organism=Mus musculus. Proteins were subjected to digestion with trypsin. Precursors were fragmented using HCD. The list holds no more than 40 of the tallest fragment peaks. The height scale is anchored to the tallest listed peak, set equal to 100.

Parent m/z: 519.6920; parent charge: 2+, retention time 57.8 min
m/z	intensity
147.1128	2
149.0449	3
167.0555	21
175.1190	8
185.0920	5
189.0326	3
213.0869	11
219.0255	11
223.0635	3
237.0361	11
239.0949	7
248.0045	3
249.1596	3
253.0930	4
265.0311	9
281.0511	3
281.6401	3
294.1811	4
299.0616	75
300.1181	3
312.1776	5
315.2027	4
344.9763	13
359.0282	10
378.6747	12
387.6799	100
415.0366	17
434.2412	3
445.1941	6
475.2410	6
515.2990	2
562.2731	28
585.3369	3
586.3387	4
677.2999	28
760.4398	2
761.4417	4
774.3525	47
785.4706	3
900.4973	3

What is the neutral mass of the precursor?
Result 1037.369 Da; calc: (m/z − 1.00728) × 2.

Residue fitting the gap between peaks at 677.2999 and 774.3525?
The gap amounts to 97.0526; the matching residue is proline (P) at residue mass 97.0528.

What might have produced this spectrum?
C[Methylthio]DPDSYHR [firm]

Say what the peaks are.
175.1190 [y1] | 185.0920 [int DP-CO] | 213.0869 [int DP] | 237.0361 [a2] | 265.0311 [b2] | 281.6401 [y4 2+] | 300.1181 [int PDS] | 312.1776 [y2] | 378.6747 [y6-H2O 2+] | 387.6799 [y6 2+] | 445.1941 [y7 2+] | 475.2410 [y3] | 562.2731 [y4] | 677.2999 [y5] | 774.3525 [y6]

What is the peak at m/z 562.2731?
Ion y4 is the peak at m/z 562.2731: the last 4 residues (SYHR), charge 1+.